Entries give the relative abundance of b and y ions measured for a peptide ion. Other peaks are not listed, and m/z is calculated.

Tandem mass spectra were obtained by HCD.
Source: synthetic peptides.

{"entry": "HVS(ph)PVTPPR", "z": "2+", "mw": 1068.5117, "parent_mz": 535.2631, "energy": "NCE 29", "peak_list": [[175.119, 16, "y1"], [237.135, 78, "b2"], [369.224, 35, "y3"], [404.133, 11, "b3"], [470.272, 9, "y4"], [600.254, 6, "b5"], [666.393, 100, "y6"], [833.392, 16, "y7"], [932.460, 5, "y8"]]}

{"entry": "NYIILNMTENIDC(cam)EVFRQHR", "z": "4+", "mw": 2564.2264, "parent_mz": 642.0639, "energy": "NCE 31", "peak_list": [[175.119, 22, "y1"], [278.114, 45, "b2"], [372.207, 1, "y5^2"], [391.198, 62, "b3"], [421.741, 5, "y6^2"], [440.236, 1, "y3"], [486.262, 4, "y7^2"], [504.282, 24, "b4"], [566.277, 57, "y8^2"], [617.366, 14, "b5"], [623.791, 88, "y9^2"], [680.333, 33, "y10^2"], [731.409, 13, "b6"], [737.354, 100, "y11^2"], [801.876, 90, "y12^2"], [842.474, 2, "y6"], [852.400, 79, "y13^2"], [862.449, 13, "b7"], [917.920, 26, "y14^2"], [974.941, 35, "y15^2"], [1031.483, 25, "y16^2"]]}

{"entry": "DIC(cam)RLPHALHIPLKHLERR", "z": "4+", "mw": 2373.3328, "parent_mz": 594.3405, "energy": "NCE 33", "peak_list": [[166.114, 16, "y2^2"], [175.119, 33, "y1"], [229.118, 8, "b2"], [273.129, 3, "b4^2"], [287.177, 2, "y4^2"], [329.671, 5, "b5^2"], [331.220, 8, "y2"], [355.706, 14, "y5^2"], [378.197, 6, "b6^2"], [419.754, 3, "y6^2"], [433.598, 14, "y10^3"], [446.727, 60, "b7^2"], [460.263, 4, "y3"], [471.293, 7, "y11^3"], [475.259, 2, "b12^3"], [482.245, 44, "b8^2"], [494.972, 12, "y12^3"], [524.822, 100, "y8^2"], [538.787, 18, "b9^2"], [540.658, 4, "y13^3"], [545.250, 11, "b4"], [573.009, 11, "y14^3"], [573.347, 14, "y4"], [581.364, 38, "y9^2"], [601.338, 2, "b15^3"], [607.317, 30, "b10^2"], [639.033, 2, "b16^3"], [649.894, 69, "y10^2"], [658.334, 18, "b5"], [662.738, 3, "y16^3"], [663.859, 8, "b11^2"], [682.047, 2, "b17^3"], [706.436, 41, "y11^2"], [710.406, 14, "y5"], [716.081, 20, "y17^3"], [734.081, 6, "b18^3"], [741.954, 38, "y12^2"], [755.387, 3, "b6"], [768.927, 2, "b13^2"], [810.484, 10, "y13^2"], [859.010, 4, "y14^2"], [892.446, 9, "b7"], [963.483, 6, "b8"], [1022.567, 3, "b17^2"], [1048.637, 8, "y8"], [1076.567, 11, "b9"]]}

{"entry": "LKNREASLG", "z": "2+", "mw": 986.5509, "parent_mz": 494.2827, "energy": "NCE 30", "peak_list": [[189.123, 30, "y2"], [242.186, 17, "b2"], [356.709, 13, "b6^2"], [400.225, 67, "b7^2"], [437.741, 49, "y8^2"], [456.767, 100, "b8^2"], [632.336, 7, "y6"], [712.410, 25, "b6"], [746.379, 96, "y7"], [799.442, 46, "b7"], [874.474, 13, "y8"]]}

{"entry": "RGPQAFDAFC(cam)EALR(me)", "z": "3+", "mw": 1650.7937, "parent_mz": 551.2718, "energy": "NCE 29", "peak_list": [[189.135, 13, "y1"], [220.124, 2, "b4^2"], [255.643, 2, "b5^2"], [302.219, 8, "y2"], [329.177, 4, "b6^2"], [331.668, 20, "y5^2"], [373.256, 23, "y3"], [386.690, 8, "b7^2"], [405.202, 17, "y6^2"], [422.209, 9, "b8^2"], [439.241, 19, "b4"], [495.743, 2, "b9^2"], [502.298, 55, "y4"], [510.278, 54, "b5"], [657.347, 10, "b6"], [662.329, 100, "y5"], [772.374, 53, "b7"], [809.397, 34, "y6"], [843.411, 67, "b8"], [880.435, 13, "y7"], [990.479, 23, "b9"], [995.461, 13, "y8"]]}

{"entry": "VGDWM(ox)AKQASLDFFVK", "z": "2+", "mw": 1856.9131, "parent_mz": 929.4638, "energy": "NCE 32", "peak_list": [[147.113, 90, "y1"], [157.097, 6, "b2"], [246.181, 100, "y2"], [272.124, 43, "b3"], [393.250, 62, "y3"], [458.203, 28, "b4"], [540.318, 92, "y4"], [545.753, 6, "b10^2"], [591.830, 5, "y10^2"], [605.239, 27, "b5"], [627.348, 3, "y11^2"], [655.345, 32, "y5"], [659.808, 73, "b12^2"], [676.276, 22, "b6"], [700.866, 15, "y12^2"], [733.343, 19, "b13^2"], [768.429, 14, "y6"], [793.905, 28, "y13^2"], [804.371, 13, "b7"], [806.877, 4, "b14^2"], [851.419, 12, "y14^2"], [855.461, 40, "y7"], [879.930, 9, "y15^2"], [926.498, 61, "y8"], [932.429, 17, "b8"], [1003.467, 15, "b9"], [1054.557, 48, "y9"], [1090.499, 7, "b10"], [1182.652, 40, "y10"], [1203.583, 6, "b11"], [1253.689, 48, "y11"], [1318.610, 27, "b12"], [1400.724, 6, "y12"], [1465.678, 8, "b13"], [1612.746, 6, "b14"]]}

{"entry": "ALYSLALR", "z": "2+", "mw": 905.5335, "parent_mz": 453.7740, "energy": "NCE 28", "peak_list": [[175.119, 5, "y1"], [185.128, 31, "b2"], [288.203, 3, "y2"], [348.192, 3, "b3"], [359.240, 16, "y3"], [361.713, 11, "y6^2"], [435.224, 2, "b4"], [472.324, 21, "y4"], [559.356, 58, "y5"], [722.420, 100, "y6"], [835.504, 2, "y7"]]}

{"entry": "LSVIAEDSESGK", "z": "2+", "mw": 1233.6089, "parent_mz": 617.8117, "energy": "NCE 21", "peak_list": [[201.123, 24, "b2"], [204.134, 4, "y2"], [291.166, 7, "y3"], [300.192, 39, "b3"], [413.276, 32, "b4"], [420.209, 3, "y4"], [468.219, 6, "y9^2"], [484.313, 12, "b5"], [507.241, 6, "y5"], [517.754, 39, "y10^2"], [561.270, 4, "y11^2"], [613.356, 4, "b6"], [622.268, 17, "y6"], [728.383, 3, "b7"], [751.310, 41, "y7"], [822.348, 100, "y8"], [935.432, 59, "y9"], [944.457, 1, "b9"], [1034.500, 20, "y10"], [1121.532, 9, "y11"]]}

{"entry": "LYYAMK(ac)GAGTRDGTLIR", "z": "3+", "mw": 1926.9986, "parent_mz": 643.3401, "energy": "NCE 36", "peak_list": [[175.119, 18, "y1"], [277.155, 19, "b2"], [440.218, 4, "b3"], [530.299, 2, "y10^2"], [558.810, 24, "y11^2"], [559.356, 17, "y5"], [643.862, 22, "y12^2"], [674.383, 3, "y6"], [709.383, 36, "y13^2"], [744.901, 65, "y14^2"], [826.433, 100, "y15^2"], [907.965, 21, "y16^2"]]}

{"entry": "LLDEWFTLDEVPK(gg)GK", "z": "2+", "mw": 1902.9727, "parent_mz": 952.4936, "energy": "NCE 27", "peak_list": [[147.113, 1, "y1"], [204.134, 8, "y2"], [227.175, 5, "b2"], [342.202, 10, "b3"], [446.272, 3, "y3"], [471.245, 14, "b4"], [543.325, 100, "y4"], [642.393, 11, "y5"], [657.324, 13, "b5"], [717.375, 3, "y11^2"], [771.436, 12, "y6"], [804.393, 9, "b6"], [839.410, 4, "y13^2"], [886.463, 35, "y7"], [905.440, 8, "b7"], [999.547, 22, "y8"], [1018.524, 4, "b8"], [1100.595, 48, "y9"], [1133.551, 3, "b9"], [1247.663, 39, "y10"], [1262.594, 5, "b10"], [1361.662, 5, "b11"], [1433.742, 13, "y11"], [1677.812, 3, "y13"]]}

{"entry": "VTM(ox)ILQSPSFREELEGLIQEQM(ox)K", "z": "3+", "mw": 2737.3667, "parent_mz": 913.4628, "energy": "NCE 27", "peak_list": [[147.113, 2, "y1"], [201.123, 9, "b2"], [294.148, 7, "y2"], [348.159, 53, "b3"], [422.207, 6, "y3"], [461.243, 52, "b4"], [551.249, 9, "y4"], [574.327, 31, "b5"], [679.308, 19, "y5"], [702.385, 12, "b6"], [767.882, 4, "b13^2"], [789.417, 11, "b7"], [792.392, 21, "y6"], [809.909, 7, "y13^2"], [824.424, 3, "b14^2"], [883.443, 3, "y14^2"], [886.470, 8, "b8"], [888.945, 2, "b15^2"], [905.476, 6, "y7"], [917.456, 6, "b16^2"], [926.959, 4, "y15^2"], [962.498, 19, "y8"], [973.502, 1, "b9"], [973.998, 6, "b17^2"], [975.485, 79, "y16^2"], [1019.002, 100, "y17^2"], [1083.031, 97, "y18^2"], [1091.540, 10, "y9"], [1139.573, 89, "y19^2"], [1196.115, 42, "y20^2"], [1204.624, 7, "y10"], [1269.633, 11, "y21^2"], [1320.156, 2, "y22^2"], [1333.667, 1, "y11"]]}

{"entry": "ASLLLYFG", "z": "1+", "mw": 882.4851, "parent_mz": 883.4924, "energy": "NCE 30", "peak_list": [[223.108, 22, "y2"], [272.160, 65, "b3"], [385.245, 100, "b4"], [386.171, 8, "y3"], [498.329, 29, "b5"], [661.392, 7, "b6"]]}

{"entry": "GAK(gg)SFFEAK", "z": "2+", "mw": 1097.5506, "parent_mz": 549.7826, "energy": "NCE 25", "peak_list": [[129.066, 5, "b2"], [147.113, 13, "y1"], [218.150, 32, "y2"], [347.193, 11, "y3"], [371.204, 68, "b3"], [458.236, 9, "b4"], [485.753, 100, "y7^2"], [494.261, 17, "y4"], [521.272, 55, "y8^2"], [605.304, 6, "b5"], [641.329, 19, "y5"], [728.361, 100, "y6"], [752.373, 6, "b6"], [881.415, 11, "b7"], [952.452, 7, "b8"], [970.499, 14, "y7"]]}